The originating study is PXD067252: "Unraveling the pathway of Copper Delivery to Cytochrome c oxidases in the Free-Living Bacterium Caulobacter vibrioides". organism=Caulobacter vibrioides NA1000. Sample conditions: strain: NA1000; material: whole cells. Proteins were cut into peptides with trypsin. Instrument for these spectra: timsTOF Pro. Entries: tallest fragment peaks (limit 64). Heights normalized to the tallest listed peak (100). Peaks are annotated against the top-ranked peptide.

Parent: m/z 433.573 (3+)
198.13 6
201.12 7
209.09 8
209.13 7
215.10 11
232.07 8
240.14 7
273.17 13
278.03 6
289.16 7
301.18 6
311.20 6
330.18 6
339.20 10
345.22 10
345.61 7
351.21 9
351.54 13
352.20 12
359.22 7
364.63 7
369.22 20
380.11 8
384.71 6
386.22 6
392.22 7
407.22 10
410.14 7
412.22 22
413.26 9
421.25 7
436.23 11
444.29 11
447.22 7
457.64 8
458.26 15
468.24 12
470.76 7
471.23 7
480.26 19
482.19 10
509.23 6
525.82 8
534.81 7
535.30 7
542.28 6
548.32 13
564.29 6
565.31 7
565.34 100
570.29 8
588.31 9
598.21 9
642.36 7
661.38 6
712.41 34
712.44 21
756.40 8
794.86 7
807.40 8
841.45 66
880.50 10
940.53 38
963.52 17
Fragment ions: 369.22 y3 +PPR, 565.34 y5 +LT(-h2o), 712.41 y6 +F, 841.45 y7 +E, 940.53 y8 +V, 470.76 y8^2, 534.81 y9^2 +K, 458.26 b4, 352.20 y3-17, 548.32 y5-17, 412.22 y7-18^2, 525.82 y9-18^2
Best hit: TEKVEFLT(-h2o)PPR (probable)
Mods: dehydration on T8
Bonds covered: 6 of 10
Protein: Tim44-like domain protein (CCNA_03857, A0A0H3CE89)
Position in protein: 123-133
Protein's organism: Caulobacter vibrioides
Measured neutral mass: 1297.697 Da
Stretches of unproven order: T1-E2, L7-T8, P9-R11